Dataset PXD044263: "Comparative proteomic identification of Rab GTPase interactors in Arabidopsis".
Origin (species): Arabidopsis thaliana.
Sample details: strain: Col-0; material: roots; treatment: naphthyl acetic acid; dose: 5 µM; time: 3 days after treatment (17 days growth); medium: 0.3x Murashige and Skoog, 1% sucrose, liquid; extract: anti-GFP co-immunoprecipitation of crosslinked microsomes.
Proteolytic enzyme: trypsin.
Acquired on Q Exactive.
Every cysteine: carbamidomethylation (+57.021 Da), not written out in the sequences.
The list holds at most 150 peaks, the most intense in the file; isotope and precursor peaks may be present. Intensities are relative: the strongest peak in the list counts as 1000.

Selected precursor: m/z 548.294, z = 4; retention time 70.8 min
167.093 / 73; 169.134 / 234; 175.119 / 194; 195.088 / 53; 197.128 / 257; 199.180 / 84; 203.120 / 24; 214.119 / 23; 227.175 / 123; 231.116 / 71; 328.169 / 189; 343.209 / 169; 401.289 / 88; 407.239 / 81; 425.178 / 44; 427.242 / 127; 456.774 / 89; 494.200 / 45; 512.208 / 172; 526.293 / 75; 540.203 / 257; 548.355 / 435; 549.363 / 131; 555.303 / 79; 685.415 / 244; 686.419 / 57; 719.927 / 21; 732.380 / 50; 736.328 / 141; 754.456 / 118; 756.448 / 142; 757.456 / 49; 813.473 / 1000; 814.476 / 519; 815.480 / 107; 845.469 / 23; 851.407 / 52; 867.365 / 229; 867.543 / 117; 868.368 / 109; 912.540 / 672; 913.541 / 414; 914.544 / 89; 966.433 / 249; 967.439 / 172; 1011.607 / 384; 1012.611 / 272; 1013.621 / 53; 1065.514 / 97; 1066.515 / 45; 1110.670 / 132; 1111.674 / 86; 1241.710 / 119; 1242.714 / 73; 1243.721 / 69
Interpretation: GGVDTEGHPVMVVVGAHFLLR (firm)
Molecular formula: C98H156N28O27S; Calculated monoisotopic mass: 2189.1415 Da; Bonds covered: 10 of 20; Precursor neutral mass: 2189.147 Da
Matched peaks:
- 167.093: internal-GH-CO
- 169.134: internal-PV-CO
- 175.119: y1
- 195.088: internal-GH
- 197.128: internal-PV
- 199.180: internal-LL-CO
- 203.120: internal-VM-CO
- 214.119: b3
- 227.175: internal-LL
- 231.116: internal-VM
- 328.169: internal-PVM
- 343.209: y5 2+
- 401.289: y3
- 407.239: y7 2+
- 425.178: internal-TEGH
- 456.774: y8 2+
- 685.415: y5
- 686.419: y5 M+1
- 756.448: y6
- 757.456: y6 M+1
- 813.473: y7
- 814.476: y7 M+1
- 815.480: y7 M+2
- 912.540: y8
- 913.541: y8 M+1
- 914.544: y8 M+2
- 1011.607: y9
- 1012.611: y9 M+1
- 1013.621: y9 M+2
- 1110.670: y10
- 1111.674: y10 M+1
- 1241.710: y11
- 1242.714: y11 M+1
- 1243.721: y11 M+2